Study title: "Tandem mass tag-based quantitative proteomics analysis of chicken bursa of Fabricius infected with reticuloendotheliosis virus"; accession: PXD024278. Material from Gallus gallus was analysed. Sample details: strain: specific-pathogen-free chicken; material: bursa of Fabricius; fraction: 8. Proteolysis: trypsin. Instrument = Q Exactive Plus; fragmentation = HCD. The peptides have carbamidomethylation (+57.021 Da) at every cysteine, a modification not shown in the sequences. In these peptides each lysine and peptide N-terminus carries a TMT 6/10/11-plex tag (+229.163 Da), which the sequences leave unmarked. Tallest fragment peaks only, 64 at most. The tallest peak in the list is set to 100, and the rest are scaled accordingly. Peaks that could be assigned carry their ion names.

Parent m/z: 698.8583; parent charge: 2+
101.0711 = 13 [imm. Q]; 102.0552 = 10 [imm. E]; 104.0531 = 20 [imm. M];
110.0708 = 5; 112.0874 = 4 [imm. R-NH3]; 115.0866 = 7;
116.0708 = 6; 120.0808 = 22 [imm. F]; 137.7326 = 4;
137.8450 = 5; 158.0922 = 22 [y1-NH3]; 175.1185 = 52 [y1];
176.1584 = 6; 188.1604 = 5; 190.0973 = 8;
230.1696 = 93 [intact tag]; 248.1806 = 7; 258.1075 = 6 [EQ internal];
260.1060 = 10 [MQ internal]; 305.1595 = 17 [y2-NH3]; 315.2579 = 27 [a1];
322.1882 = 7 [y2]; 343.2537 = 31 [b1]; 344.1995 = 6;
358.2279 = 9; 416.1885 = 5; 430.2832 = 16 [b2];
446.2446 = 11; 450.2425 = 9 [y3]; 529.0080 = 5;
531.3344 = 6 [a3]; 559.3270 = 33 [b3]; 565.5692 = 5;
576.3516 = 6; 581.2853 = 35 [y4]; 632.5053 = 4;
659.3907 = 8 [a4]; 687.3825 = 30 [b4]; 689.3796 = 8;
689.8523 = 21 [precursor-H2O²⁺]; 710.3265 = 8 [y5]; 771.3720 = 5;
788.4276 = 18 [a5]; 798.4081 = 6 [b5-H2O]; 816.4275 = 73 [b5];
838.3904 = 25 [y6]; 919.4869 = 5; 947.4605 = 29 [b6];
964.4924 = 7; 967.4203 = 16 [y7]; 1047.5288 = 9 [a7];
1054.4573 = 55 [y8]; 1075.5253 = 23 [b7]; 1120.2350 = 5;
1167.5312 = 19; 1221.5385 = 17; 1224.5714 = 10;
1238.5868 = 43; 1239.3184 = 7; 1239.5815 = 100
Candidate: LSEQEMQFR
Confidence: 0.99
PTMs: only the fixed ones
Matched intensity: 69%
Backbone bonds with an ion: 8 of 8
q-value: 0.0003
Order not fixed by the main ion series: none